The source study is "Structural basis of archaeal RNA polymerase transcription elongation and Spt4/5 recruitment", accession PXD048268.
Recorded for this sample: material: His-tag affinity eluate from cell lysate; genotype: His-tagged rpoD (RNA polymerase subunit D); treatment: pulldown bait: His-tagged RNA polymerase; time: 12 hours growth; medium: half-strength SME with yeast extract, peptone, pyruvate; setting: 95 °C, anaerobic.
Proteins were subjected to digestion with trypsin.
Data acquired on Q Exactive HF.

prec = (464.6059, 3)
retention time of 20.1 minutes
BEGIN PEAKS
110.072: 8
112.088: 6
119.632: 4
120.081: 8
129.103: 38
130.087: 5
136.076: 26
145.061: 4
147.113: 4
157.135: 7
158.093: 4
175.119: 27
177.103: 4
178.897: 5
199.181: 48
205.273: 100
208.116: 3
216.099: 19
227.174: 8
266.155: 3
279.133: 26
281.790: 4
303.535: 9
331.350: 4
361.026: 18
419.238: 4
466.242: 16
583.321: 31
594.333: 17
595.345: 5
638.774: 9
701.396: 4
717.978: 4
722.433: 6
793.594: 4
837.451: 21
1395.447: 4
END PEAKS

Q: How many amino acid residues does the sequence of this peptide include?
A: 13 residues.

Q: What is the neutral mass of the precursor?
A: 1390.796 Da, found by subtracting 1.00728 from the m/z and multiplying the difference by 3.

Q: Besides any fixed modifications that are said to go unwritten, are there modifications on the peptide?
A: Modifications to report: none.

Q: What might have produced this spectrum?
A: LLSGAIDKKAYGR
ID confidence: 0.99

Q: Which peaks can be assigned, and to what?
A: 199.18 = a2, 583.32 = y11(2+), 175.12 = y1, 136.08 = imm(Y), 837.45 = y7, 216.10 = int SGA, 594.33 = y5, 466.24 = y4, 227.17 = b2, 722.43 = y6, 112.09 = imm(R-17), 145.06 = int SG, 419.24 = y7(2+), 158.09 = y1-17